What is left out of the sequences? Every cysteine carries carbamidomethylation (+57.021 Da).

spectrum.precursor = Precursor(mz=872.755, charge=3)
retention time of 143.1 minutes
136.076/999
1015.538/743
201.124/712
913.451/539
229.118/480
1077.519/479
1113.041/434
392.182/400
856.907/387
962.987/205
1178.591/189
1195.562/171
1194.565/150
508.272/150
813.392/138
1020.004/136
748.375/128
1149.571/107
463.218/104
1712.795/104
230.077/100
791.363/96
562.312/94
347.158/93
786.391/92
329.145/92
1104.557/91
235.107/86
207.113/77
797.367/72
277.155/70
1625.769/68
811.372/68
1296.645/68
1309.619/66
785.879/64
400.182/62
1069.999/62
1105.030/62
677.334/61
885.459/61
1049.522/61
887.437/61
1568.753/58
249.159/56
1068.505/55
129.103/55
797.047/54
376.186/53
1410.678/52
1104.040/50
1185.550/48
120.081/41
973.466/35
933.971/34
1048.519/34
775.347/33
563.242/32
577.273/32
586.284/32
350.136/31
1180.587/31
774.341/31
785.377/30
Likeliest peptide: DLYAN[Deamidated]NVLSGGTTMYPGIADRMQK [0.98]
Mods: deamidation on N5
Share of listed intensity explained: 84%
Peak labels: y1-H2O at 129.103; imm. Y at 136.076; a2 at 201.124; internal YA-CO at 207.113; b2 at 229.118; internal N[Deamidated]N at 230.077; internal YA at 235.107; internal LY-CO at 249.159; internal LY at 277.155; internal N[Deamidated]NV at 329.145; internal YAN[Deamidated] at 350.136; b3 at 392.182; internal AN[Deamidated]NV at 400.182; b4 at 463.218; y9++ at 508.272; y4 at 562.312; y5 at 677.334; y6 at 748.375; b7-NH3 at 774.341; b7 at 791.363; y15++ at 813.392; y16++ at 856.907; y17++ at 913.451; y18++ at 962.987; b9-H2O at 973.466; y9 at 1015.538; y19++ at 1020.004; y20-H2O++ at 1068.505; y20++ at 1077.519; y21-H2O++ at 1104.040; y21++ at 1113.041; y10 at 1178.591; y22-H2O++ at 1185.550; y22++ at 1194.565; y11 at 1309.619; y12 at 1410.678; y14 at 1568.753; y15 at 1625.769; y16 at 1712.795

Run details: Sample origin: Homo sapiens. Recorded for this sample: material: prostate tissue, FFPE radical prostatectomy; extract: whole cell protein extract, FASP digest; method: super-SILAC spike-in, SAX fractionation, Q Exactive. Digestion of the proteins employed trypsin. The experiment used HCD for fragmentation.